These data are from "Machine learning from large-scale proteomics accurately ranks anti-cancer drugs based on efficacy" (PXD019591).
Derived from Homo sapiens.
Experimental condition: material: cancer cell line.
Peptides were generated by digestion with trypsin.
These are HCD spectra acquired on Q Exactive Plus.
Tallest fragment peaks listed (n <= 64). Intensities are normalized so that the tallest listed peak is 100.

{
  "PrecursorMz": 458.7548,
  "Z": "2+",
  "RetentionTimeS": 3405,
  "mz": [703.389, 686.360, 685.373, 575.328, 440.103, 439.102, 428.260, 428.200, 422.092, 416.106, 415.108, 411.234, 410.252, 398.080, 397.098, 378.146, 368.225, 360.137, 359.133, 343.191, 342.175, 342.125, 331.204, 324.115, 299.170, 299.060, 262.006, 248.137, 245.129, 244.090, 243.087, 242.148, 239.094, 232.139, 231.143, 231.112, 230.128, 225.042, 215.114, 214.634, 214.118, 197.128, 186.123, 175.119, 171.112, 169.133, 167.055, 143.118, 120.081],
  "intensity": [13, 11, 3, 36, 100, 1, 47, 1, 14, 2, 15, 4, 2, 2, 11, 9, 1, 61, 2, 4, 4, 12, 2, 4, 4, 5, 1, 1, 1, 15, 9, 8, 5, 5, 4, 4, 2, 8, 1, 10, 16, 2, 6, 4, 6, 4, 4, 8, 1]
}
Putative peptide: (carb)-GLQVLMGR 85%
Chemical formula: C38H69N13O11S
Calculated monoisotopic mass: 915.4960 Da
Ion assignments: 175.119 (y1), 186.123 (a2), 214.118 (b2), 215.114 (y2-NH3), 232.139 (y2), 342.175 (b3), 575.328 (y5), 685.373 (b6), 686.360 (y6-NH3), 703.389 (y6)